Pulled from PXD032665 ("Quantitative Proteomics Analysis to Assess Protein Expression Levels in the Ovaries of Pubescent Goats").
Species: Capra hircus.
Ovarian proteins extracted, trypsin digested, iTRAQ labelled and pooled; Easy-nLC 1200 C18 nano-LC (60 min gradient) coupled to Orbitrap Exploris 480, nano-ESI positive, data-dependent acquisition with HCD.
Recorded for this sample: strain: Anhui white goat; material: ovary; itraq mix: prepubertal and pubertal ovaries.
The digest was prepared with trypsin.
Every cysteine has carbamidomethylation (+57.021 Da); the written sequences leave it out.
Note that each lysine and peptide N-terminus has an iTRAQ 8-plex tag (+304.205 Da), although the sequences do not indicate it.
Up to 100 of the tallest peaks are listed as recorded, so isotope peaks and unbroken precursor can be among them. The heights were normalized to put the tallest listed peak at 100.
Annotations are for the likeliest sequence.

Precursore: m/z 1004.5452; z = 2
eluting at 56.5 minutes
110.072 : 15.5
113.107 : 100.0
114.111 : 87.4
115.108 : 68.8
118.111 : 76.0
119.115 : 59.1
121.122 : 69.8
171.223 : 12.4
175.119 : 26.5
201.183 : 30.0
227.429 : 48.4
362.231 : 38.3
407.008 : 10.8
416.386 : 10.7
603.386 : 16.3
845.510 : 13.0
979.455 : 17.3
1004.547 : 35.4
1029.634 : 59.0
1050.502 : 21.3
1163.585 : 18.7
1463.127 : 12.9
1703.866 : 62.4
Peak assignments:
113.11 → tag reporter
114.11 → tag reporter
115.11 → tag reporter
118.11 → tag reporter
119.12 → tag reporter
121.12 → tag reporter
175.12 → y(1)
362.23 → b(1)
603.39 → y(5)
845.51 → y(7)
979.46 → b(7)
1004.55 → prec^2+
1029.63 → y(9)
1050.50 → b(8)
1163.59 → b(9)
Sequence: GTGTNEDALIEILTTR
Reliability: strong, 90%
Modifications: only the fixed ones | Mass error: -1.6 ppm | Share of listed intensity explained: 78% | Cleavages seen: 6 of 15 | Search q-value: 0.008 | From protein: Annexin (ANXA3, A0A8C2NM08) | Position in protein: 132-147 | Taxon: Capra hircus